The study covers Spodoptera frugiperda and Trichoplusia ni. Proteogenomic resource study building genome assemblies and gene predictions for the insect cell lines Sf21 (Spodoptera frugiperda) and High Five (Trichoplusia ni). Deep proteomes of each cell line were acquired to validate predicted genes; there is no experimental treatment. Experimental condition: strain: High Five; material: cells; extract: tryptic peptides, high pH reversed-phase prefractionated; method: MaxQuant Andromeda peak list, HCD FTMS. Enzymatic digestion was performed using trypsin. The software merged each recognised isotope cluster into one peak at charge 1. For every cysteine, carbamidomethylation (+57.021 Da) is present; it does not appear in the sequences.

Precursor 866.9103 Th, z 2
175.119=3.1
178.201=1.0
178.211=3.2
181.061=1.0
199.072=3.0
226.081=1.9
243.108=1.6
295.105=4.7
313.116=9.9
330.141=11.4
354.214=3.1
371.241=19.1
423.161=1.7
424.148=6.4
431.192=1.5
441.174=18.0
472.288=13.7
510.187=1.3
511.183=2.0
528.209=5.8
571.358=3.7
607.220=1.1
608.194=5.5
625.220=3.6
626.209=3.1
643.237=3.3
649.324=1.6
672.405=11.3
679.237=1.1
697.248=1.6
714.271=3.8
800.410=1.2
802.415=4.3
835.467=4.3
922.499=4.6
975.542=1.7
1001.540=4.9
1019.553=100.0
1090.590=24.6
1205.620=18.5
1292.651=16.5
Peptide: (pyro)-QSNQSDAPSYTVTPVR (prob. 99%)
Modified residues: cyclisation to pyroglutamate on the N-terminus; Chemical formula: C73H113N21O28; Error: -0.2 ppm; Share of listed intensity explained: 93%; Bond coverage: 13 of 15; Protein match: Uncharacterized protein LOC113498898 isoform X1 (LOC113498898, A0A7E5W2X2); Residues: 581-596; Taxon: Trichoplusia ni
Fragment assignments:
y1+	175.12
b2-H2O+	181.06
b2+	199.07
internal NQ	243.11
b3-H2O+	295.11
b3+	313.12
internal SNQ	330.14
y3-NH3+	354.21
y3+	371.24
b4-H2O+	423.16
b4-NH3+	424.15
b4+	441.17
y4+	472.29
b5-NH3+	511.18
b5+	528.21
y5+	571.36
b6-H2O+	625.22
b6-NH3+	626.21
b6+	643.24
internal PSYTVT	649.32
y6+	672.41
b7-NH3+	697.25
b7+	714.27
y7+	835.47
y8+	922.50
y9-H2O+	1001.54
y9+	1019.55
y10+	1090.59
y11+	1205.62
y12+	1292.65